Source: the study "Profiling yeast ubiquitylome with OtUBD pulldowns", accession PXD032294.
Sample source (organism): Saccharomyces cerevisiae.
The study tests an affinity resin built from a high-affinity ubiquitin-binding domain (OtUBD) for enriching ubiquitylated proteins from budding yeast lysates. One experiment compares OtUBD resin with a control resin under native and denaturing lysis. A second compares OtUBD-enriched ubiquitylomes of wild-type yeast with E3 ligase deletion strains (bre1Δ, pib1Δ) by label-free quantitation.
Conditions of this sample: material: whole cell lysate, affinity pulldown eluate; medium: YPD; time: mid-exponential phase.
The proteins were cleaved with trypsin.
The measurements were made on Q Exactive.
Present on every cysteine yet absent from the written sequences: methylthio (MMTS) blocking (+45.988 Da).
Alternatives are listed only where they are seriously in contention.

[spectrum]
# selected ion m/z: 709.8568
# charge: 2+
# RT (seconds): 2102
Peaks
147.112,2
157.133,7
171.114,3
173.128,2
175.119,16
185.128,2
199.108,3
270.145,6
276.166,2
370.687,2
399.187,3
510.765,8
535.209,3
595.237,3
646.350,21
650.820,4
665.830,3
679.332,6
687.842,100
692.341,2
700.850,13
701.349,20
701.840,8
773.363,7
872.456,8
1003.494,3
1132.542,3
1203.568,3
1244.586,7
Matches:
  TPAEMSRPATTTR	99%
Elemental formula: C57H99N19O21S; Calculated monoisotopic mass: 1417.6984 Da; Cleavages seen: 6 of 12; Protein match: Fatty acid synthase subunit alpha (FAS2, P19097); Location: 1361-1373; Organism: Saccharomyces cerevisiae; Measured neutral mass: 1417.699 Da; Order not fixed by the main ion series: T1-P2, M5-R7, P8-T11
Fragment ions: 175.119 is y1; 276.166 is y2; 646.350 is y6; 510.765 is y9(2+); 199.108 is b2; 270.145 is b3; 399.187 is b4; 773.363 is b7; 1244.586 is b12; 872.456 is y8-NH3; 1003.494 is y9-NH3; 1132.542 is y10-NH3; 1203.568 is y11-NH3; 650.820 is y12-NH3(2+); 171.114 is a2; 700.850 is prec-H2O(2+); 701.349 is prec-NH3(2+)